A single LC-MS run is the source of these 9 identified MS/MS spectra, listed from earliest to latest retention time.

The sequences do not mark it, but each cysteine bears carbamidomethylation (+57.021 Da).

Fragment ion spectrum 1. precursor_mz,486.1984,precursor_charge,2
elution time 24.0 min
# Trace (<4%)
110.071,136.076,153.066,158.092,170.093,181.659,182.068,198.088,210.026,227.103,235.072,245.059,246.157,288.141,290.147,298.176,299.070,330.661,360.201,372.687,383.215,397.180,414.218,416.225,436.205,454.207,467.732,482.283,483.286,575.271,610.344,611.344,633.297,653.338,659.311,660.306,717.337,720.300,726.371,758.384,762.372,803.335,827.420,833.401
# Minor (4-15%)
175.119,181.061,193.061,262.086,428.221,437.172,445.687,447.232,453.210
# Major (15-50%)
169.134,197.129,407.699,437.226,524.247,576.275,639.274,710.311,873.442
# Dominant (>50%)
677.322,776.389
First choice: NM(ox)ADAYDR
Confidence: 99%
Competing matches: n/a
What each peak is:
136.076 Y immonium
158.092 y1-NH3+
175.119 y1+
198.088 b2-CH4SO+
245.059 b2-NH3+
262.086 b2+
290.147 y2+
453.210 y3+
524.247 y4+
639.274 y5+
710.311 y6+
Probable second peptide in the scan: VPVTESQGR (2+, m/z 486.76): b2+ 197.129, y3+ 360.201, y4+ 447.232, y5+ 576.275, y6+ 677.322, y7+ 776.389, y8+ 873.442

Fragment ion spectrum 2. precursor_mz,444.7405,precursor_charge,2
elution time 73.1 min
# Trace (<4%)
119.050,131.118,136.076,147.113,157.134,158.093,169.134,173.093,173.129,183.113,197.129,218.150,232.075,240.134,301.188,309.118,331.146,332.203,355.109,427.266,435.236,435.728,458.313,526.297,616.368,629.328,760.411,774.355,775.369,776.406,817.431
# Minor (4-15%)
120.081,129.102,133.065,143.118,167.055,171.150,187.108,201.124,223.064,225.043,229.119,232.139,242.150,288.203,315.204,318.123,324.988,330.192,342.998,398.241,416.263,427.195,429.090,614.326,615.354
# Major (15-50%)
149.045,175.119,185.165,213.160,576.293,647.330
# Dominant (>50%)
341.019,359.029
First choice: AGIACQLR
Confidence: 99%
Competing matches: n/a
What each peak is:
158.093 y1-NH3+
175.119 y1+
242.150 b3+
288.203 y2+
416.263 y3+
576.293 y4+
647.330 y5+
760.411 y6+
817.431 y7+

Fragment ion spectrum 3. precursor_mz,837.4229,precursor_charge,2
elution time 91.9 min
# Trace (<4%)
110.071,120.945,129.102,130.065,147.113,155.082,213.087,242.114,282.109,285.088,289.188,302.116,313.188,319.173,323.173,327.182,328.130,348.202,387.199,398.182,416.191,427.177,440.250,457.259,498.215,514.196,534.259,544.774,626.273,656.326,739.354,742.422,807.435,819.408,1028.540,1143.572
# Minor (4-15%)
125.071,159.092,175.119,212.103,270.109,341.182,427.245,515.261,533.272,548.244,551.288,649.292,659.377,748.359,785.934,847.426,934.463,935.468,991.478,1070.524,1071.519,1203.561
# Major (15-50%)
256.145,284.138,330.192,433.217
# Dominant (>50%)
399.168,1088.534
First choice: TMGHAGAIVSGSSGTAAAK
Confidence: 90%
Competing matches: n/a
What each peak is:
110.071 H immonium
129.102 y1-H2O+
147.113 y1+
289.188 y3+
427.177 b4+
498.215 b5+
626.273 b7+
739.354 b8+
Probable second peptide in the scan: ADPWDPGSVVTDNSGR (2+, m/z 836.88): y1+ 175.119, y3+ 319.173, y4+ 433.217, y5+ 548.244, y6+ 649.292, y7+ 748.359, y8+ 847.426, y9+ 934.463, y10+ 991.478, y11+ 1088.534, y12+ 1203.561

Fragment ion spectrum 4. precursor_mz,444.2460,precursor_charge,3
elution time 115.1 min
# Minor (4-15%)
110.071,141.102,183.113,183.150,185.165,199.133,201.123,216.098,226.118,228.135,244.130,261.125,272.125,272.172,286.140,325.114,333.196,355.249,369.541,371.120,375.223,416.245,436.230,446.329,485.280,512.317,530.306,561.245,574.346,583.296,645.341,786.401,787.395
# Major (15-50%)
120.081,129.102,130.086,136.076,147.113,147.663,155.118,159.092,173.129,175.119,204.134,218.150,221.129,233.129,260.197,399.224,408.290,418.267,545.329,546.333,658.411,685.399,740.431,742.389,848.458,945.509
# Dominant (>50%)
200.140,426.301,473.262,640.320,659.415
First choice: (pyro)-QLHDREALLPR
Confidence: 90%
Competing matches: n/a
What each peak is:
110.071 H immonium
175.119 y1+
272.172 y2+
369.541 y9+++
485.280 y8++

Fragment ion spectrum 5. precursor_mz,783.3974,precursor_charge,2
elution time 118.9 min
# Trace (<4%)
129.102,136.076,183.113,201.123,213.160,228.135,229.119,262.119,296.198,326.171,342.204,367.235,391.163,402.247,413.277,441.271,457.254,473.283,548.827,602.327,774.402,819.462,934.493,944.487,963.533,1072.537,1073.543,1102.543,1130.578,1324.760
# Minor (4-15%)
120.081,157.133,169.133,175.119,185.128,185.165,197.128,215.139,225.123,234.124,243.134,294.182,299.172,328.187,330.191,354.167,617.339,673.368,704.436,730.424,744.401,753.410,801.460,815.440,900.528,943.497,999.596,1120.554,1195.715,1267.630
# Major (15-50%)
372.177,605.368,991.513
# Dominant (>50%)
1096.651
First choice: ALNFEGDDVPTIFK
Confidence: 99%
Competing matches: n/a
What each peak is:
120.081 F immonium
129.102 y1-H2O+
157.133 a2+
185.128 b2+
294.182 y2+
299.172 b3+
391.163 internal-NFE
605.368 y5+
704.436 y6+
819.462 y7+
934.493 y8+
991.513 y9+
1102.543 y10-H2O+
1120.554 y10+
1267.630 y11+
Probable second peptide in the scan: ELEVPVVAISQLNR (2+, m/z 783.95): y1+ 175.119, b2+ 243.134, b3+ 372.177, y3+ 402.247, y5+ 617.339, y6+ 730.424, y7+ 801.460, y8+ 900.528, y9+ 999.596, y10+ 1096.651, y11+ 1195.715, y12+ 1324.760

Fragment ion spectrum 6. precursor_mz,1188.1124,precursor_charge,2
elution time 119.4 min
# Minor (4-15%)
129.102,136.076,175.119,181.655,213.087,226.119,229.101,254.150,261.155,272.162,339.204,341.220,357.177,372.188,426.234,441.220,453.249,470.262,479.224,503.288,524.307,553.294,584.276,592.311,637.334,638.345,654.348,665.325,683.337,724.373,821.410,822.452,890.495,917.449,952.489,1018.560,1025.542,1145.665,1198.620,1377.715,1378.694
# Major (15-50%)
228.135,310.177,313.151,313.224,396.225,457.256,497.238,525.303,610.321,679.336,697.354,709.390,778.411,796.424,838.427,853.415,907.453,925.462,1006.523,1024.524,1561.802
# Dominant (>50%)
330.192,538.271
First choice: LGGLETGSVPSPSQIVESVPMYK
Confidence: 99%
Competing matches: n/a
What each peak is:
129.102 y1-H2O+
136.076 Y immonium
228.135 b3+
310.177 y2+
313.151 internal-PSQ
313.224 a4+
341.220 b4+
357.177 internal-GGLE
426.234 internal-PSQI
441.220 y3+
470.262 b5+
497.238 internal-PSPSQ
525.303 internal-PSQIV
538.271 y4+
610.321 b7-H2O+
637.334 y5+
654.348 internal-PSQIVE
697.354 b8-H2O+
724.373 y6+
796.424 b9-H2O+
853.415 y7+
952.489 y8+
1377.715 y12+
1561.802 y14+

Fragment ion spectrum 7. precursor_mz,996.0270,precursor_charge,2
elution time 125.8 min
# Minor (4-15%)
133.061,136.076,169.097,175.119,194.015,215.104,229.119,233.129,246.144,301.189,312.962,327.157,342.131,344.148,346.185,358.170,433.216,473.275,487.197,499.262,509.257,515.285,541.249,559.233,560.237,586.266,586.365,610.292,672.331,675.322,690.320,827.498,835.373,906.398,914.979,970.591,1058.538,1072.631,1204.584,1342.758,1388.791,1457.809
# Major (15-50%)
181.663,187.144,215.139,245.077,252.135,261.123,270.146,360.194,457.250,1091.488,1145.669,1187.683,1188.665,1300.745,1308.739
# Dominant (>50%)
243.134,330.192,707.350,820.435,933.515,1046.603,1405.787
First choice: IEVDEPYVLILPTYGGGR
Confidence: 99%
Competing matches: n/a
What each peak is:
136.076 Y immonium
175.119 y1+
215.104 internal-VD
215.139 a2+
229.119 internal-EV
233.129 internal-PY-CO
243.134 b2+
245.077 internal-DE
261.123 internal-PY
342.131 internal-DEP
344.148 internal-EVD
346.185 y4+
360.194 internal-PYV
473.275 internal-PYVL
515.285 y10-NH3++
586.266 b5+
586.365 internal-PYVLI
610.292 y6+
690.320 y7-NH3+
707.350 y7+
820.435 y8+
933.515 y9+
1046.603 y10+
1058.538 b9+
1145.669 y11+
1308.739 y12+
1405.787 y13+

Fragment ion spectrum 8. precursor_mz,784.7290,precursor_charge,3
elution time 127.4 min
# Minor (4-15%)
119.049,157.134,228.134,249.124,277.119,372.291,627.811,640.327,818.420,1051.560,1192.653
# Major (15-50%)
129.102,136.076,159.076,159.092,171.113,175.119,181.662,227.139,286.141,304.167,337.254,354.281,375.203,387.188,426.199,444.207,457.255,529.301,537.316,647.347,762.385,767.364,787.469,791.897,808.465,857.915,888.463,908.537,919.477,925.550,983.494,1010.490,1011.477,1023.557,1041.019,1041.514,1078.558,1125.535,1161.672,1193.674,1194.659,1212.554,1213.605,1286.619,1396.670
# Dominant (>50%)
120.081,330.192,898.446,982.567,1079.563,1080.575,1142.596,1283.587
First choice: TGLDGIGGVSVLASDTFDAEGSRK
Confidence: 99%
Competing matches: n/a
What each peak is:
120.081 F immonium
129.102 y1-H2O+
159.076 b2+
228.134 internal-GIG
286.141 internal-GLD
387.188 b4+
426.199 b5-H2O+
444.207 b5+
647.347 y6+
762.385 y7+
791.897 y15++
898.446 y18++
983.494 y20++
1010.490 y9+
1041.019 y21++
1041.514 y21++ 13C
1051.560 b12-H2O+
1125.535 y10+
1212.554 y11+
1283.587 y12+
1396.670 y13+

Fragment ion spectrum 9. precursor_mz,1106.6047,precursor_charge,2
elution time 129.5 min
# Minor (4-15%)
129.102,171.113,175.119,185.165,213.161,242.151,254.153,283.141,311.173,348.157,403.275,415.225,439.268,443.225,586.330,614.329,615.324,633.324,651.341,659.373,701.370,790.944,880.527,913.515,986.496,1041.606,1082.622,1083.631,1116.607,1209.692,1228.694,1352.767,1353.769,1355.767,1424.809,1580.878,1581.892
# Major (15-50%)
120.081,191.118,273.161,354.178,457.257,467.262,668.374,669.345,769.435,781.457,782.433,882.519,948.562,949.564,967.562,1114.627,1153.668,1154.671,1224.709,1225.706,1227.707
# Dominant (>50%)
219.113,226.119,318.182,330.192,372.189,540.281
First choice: AVASIFEAAQAATVLPAAVAANR
Confidence: 90%
Competing matches: n/a
What each peak is:
120.081 F immonium
171.113 b2+
175.119 y1+
242.151 b3+
311.173 b4-H2O+
668.374 y14-NH3++
769.435 y8+
882.519 y9+
1153.668 y12+
1154.671 y12+ 13C
1224.709 y13+
1225.706 y13+ 13C
1352.767 y14+
1353.769 y14+ 13C
Probable second peptide in the scan: FAVLSDPQGAIFSVLKPAPQQ (2+, m/z 1107.10): b2+ 219.113, b3+ 318.182, y3+ 372.189, y4+ 443.225, y5+ 540.281, b6+ 633.324, y7+ 781.457, y8+ 880.527, y9+ 967.562, b10+ 986.496, y10+ 1114.627, y11+ 1227.707, y13+ 1355.767, y15+ 1580.878

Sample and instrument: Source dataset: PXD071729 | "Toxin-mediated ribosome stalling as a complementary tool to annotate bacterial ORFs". The sample under study is from Mycobacterium tuberculosis H37Rv. Protease used: trypsin. Data were collected on Orbitrap Eclipse.